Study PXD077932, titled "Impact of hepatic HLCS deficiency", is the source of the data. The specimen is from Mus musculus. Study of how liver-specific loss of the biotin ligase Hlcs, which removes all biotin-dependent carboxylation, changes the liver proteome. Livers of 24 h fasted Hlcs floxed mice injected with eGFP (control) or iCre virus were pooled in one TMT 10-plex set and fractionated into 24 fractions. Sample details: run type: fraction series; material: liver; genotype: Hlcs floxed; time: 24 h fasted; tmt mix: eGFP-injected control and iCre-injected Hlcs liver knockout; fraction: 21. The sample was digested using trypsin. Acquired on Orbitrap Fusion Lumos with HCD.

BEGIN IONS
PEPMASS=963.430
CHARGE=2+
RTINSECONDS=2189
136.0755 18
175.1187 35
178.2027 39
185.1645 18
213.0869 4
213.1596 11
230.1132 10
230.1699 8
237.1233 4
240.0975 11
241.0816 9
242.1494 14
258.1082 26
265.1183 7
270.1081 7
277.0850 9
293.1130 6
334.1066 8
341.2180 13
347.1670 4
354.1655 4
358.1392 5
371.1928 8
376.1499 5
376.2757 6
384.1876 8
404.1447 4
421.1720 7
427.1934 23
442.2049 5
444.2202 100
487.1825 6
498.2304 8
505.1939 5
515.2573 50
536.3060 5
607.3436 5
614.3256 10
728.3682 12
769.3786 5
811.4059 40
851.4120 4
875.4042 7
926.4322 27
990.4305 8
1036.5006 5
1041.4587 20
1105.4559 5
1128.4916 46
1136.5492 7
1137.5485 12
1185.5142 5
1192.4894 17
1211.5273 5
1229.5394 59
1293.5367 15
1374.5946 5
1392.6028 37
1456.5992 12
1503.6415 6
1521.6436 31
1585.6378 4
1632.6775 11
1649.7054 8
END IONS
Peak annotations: y(1) at 175.1187, y(3) at 347.1670, y(4) at 444.2202, y(5) at 515.2573, y(6) at 614.3256, y(7) at 728.3682, y(8) at 875.4042, y(9) at 990.4305, y(10) at 1105.4559, y(11) at 1192.4894, y(12) at 1293.5367, y(13) at 1456.5992, y(14) at 1585.6378, b(2) at 213.1596, b(3) at 341.2180, y(4)-NH3 at 427.1934, y(5)-NH3 at 498.2304, y(8)-CH4SO at 811.4059, y(9)-CH4SO at 926.4322, y(10)-CH4SO at 1041.4587, y(11)-CH4SO at 1128.4916, y(12)-CH4SO at 1229.5394, y(13)-CH4SO at 1392.6028, y(14)-CH4SO at 1521.6436, y(15)-CH4SO at 1649.7054, a(2) at 185.1645, internal PGD at 270.1081, internal LQE at 371.1928, internal QEY at 421.1720, immonium Y at 136.0755
Plausible peptides:
1. VLQEYTSDDM[Oxidation]NVAPGDR (0.99)
Calculated mass: 1924.8473 Da; Matched intensity: 70%; Protein match: Brefeldin A-inhibited guanine nucleotide-exchange protein 2 (Arfgef2, A2A5R2); Location: 1314-1330